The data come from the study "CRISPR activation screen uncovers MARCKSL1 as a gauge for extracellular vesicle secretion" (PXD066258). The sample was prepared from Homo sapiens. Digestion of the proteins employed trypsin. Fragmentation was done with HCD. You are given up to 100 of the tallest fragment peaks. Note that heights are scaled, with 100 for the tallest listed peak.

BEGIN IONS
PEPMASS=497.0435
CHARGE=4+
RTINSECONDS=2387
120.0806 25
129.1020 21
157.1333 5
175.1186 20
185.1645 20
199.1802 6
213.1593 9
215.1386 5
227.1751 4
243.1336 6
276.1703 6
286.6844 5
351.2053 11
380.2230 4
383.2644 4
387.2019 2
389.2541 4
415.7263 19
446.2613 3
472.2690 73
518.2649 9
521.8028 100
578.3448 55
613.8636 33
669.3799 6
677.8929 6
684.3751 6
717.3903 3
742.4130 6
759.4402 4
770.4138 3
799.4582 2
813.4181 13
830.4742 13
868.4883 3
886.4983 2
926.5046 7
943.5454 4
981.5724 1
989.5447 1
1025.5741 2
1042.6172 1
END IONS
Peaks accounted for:
imm. F	120.0806
y1+	175.1186
int LV-CO	185.1645
int LL-CO	199.1802
int LV	213.1593
int LE-CO	215.1386
int LL	227.1751
int LE	243.1336
b2+	276.1703
y4++	286.6844
y5++	351.2053
b6++	380.2230
b3+	389.2541
y6++	415.7263
y7++	472.2690
y8++	521.8028
y9++	578.3448
y10++	613.8636
y11-NH3++	669.3799
y11++	677.8929
y5-NH3+	684.3751
y12++	742.4130
b6+	759.4402
y6-NH3+	813.4181
b7+	830.4742
y7-NH3+	926.5046
y8-NH3+	1025.5741
Best hit: FKLLEQALVIEEQLRR (98%)
Mods: none | Precursor error: -1.0 ppm | Bonds covered: 12 of 15 | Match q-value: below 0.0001 | Order taken from the database: F1-K2, Q13-R15